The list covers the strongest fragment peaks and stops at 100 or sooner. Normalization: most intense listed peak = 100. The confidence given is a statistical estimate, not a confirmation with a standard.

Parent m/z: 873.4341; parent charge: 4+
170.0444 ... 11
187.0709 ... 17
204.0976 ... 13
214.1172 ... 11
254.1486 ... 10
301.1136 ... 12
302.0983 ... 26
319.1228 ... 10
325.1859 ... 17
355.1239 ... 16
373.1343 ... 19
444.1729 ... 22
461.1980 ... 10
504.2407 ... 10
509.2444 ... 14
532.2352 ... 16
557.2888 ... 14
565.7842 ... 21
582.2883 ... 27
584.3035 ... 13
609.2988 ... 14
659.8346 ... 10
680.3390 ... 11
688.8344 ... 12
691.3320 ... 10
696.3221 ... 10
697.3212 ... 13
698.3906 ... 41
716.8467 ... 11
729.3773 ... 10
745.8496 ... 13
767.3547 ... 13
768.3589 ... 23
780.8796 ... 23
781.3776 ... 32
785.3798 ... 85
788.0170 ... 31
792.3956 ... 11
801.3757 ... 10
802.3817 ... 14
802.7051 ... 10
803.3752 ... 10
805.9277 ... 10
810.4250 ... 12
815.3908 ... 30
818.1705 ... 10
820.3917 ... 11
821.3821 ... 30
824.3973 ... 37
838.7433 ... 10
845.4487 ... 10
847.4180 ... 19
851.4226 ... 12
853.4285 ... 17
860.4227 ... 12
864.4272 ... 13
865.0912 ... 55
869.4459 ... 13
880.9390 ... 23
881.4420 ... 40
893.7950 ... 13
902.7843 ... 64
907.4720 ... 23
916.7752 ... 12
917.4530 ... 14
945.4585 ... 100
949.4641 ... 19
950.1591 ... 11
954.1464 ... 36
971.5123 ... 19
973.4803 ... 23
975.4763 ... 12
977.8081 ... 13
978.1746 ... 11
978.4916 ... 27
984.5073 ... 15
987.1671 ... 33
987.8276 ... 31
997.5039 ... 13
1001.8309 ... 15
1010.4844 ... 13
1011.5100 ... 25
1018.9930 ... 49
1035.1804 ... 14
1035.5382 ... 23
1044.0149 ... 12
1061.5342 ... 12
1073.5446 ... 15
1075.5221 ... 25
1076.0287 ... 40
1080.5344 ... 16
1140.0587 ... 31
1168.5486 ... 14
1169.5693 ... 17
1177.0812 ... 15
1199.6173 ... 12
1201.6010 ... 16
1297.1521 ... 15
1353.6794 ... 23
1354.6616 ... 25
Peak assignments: 945.4585 b19^2+, 785.3798 y9, 902.7843 b26^3+, 865.0912 b25^3+, 1018.9930 b20^2+, 881.4420 y10-NH3, 1076.0287 b21^2+ isotope, 824.3973 b17^2+, 954.1464 b28^3+, 987.1671 b29^3+, 781.3776 b16^2+ isotope, 1140.0587 b22^2+, 815.3908 b17-H2O^2+, 302.0983 y3-NH3, 1075.5221 b21^2+, 768.3589 y9-NH3, 880.9390 b18^2+, 780.8796 b16^2+, 1353.6794 b26^2+, 444.1729 y5-NH3, 565.7842 b10^2+, 373.1343 y4-NH3, 187.0709 y2-NH3, 325.1859 int(PGVA), 532.2352 y6, 1297.1521 b25^2+, 509.2444 b9^2+, 1168.5486 b23^2+, 609.2988 b11^2+, 767.3547 y9-H2O, 204.0976 y2, 1010.4844 y11-NH3, 301.1136 y3-H2O, 214.1172 int(AAA), 792.3956 y16-H2O^2+, 716.8467 b14^2+, 461.1980 y5, 504.2407 b5, 659.8346 b12^2+, 319.1228 y3, 254.1486 int(PGV)
Interpretation: LGFADKM(+15.99)THISTGGGASLEFLEGKELPGVAAADNA
P(correct): 0.98
Modified residues: oxidation on M7; Molecular formula: C152H240N40O52S; Calculated mass: 3489.7086 Da; Intensity explained: 54%; Bonds covered: 21 of 34; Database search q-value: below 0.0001; Observed mass: 3489.707 Da; Residues the ladder does not order: L1-D5, K6-H9, G15-A16, K24-E25, P27-G28, N34-A35

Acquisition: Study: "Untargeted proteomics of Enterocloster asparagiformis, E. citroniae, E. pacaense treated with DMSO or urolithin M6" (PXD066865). Conditions of this sample: material: cell lysate; treatment: vehicle (DMSO); time: 4 h. Protein digestion was performed with trypsin. MS used: Orbitrap Fusion.